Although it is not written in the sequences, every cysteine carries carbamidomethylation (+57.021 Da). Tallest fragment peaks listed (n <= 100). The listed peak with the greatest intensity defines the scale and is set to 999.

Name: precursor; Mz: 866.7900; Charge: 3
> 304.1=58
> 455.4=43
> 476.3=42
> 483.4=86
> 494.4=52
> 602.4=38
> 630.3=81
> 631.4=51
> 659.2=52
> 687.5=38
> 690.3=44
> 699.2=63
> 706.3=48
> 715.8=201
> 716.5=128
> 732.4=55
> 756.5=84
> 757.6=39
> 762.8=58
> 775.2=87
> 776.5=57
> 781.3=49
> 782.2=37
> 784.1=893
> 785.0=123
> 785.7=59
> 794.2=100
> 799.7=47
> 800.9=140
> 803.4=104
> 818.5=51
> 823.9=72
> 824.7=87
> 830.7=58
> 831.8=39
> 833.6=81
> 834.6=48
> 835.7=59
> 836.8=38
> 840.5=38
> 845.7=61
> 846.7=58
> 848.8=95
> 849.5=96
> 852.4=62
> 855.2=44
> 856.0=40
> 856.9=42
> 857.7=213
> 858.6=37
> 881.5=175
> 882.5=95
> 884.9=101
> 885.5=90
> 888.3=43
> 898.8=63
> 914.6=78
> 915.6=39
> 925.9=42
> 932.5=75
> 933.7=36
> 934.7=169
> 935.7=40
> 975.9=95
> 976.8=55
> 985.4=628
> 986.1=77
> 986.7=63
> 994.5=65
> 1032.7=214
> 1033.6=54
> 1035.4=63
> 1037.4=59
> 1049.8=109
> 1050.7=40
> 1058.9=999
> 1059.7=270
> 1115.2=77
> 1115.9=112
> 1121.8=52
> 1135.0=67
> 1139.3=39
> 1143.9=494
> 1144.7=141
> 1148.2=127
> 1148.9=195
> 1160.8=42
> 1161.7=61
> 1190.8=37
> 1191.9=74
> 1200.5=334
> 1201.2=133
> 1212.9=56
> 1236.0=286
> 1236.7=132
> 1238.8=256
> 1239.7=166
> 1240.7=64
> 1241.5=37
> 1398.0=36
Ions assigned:
m/z 304.1: y2
m/z 732.4: y6
m/z 803.4: y7
m/z 932.5: y8
m/z 715.8: y12 2+
m/z 784.1: y13 2+
m/z 884.9: y15 2+
m/z 934.7: y16 2+
m/z 985.4: y17 2+
m/z 1058.9: y18 2+
m/z 1115.2: y19 2+
m/z 1143.9: y20 2+
m/z 1200.5: y21 2+
m/z 1236.0: y22 2+
m/z 483.4: b5
m/z 630.3: b6
m/z 830.7: b8
m/z 1032.7: b10
m/z 776.5: b14 2+
m/z 1148.2: b21 2+
m/z 831.8: b8 isotope
m/z 1033.6: b10 isotope
Leading candidate: KALGIFTVSDHILRDEATTPEER, very strong, 99%
Molecular formula: C113H184N32O38
Calculated mass: 2597.3449 Da
Precursor mass error: +1.2 ppm
From protein: Purine nucleoside phosphorylase DeoD-type (deoD, A0A0H3K9T7)
Residues: 198-220
Protein's organism: Staphylococcus aureus

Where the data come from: The sample originates from Staphylococcus aureus subsp. aureus str. Newman. Conditions of this sample: strain: Newman; material: cells; medium: chemically defined medium without methionine; treatment: methionine addition after methionine deprivation; dose: 10 mM methionine; time: 240 min after methionine addition; method: Orbitrap Elite, label-free. The proteins underwent trypsin digestion. Method used for fragmentation: CID. Expect fragment mass errors of up to 0.5 m/z.